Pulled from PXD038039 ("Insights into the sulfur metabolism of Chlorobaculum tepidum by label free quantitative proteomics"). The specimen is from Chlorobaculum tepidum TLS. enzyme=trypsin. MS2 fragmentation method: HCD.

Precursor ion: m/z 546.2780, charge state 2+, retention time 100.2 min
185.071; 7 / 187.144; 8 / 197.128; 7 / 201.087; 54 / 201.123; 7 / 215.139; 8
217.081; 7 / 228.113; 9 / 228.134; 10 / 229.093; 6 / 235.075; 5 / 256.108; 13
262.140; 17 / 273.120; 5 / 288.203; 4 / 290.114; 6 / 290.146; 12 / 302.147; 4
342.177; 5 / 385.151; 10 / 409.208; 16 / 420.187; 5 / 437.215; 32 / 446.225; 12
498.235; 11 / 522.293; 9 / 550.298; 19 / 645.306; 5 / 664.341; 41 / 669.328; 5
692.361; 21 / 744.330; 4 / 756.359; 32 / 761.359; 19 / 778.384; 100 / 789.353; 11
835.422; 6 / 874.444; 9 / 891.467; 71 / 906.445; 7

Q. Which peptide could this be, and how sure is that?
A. AEINNLFDR [99%]

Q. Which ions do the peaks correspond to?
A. 290.146 y2, 437.215 y3, 550.298 y4, 664.341 y5, 778.384 y6, 891.467 y7, 201.087 b2, 273.120 y2-NH3, 420.187 y3-NH3, 761.359 y6-NH3, 874.444 y7-NH3, 228.134 internal IN, 229.093 internal NN, 342.177 internal INN
Another precursor seems to contribute: DGYSM(ox)IFDK (2+, m/z 546.24): 262.140 y2, 409.208 y3, 522.293 y4, 669.328 y5, 756.359 y6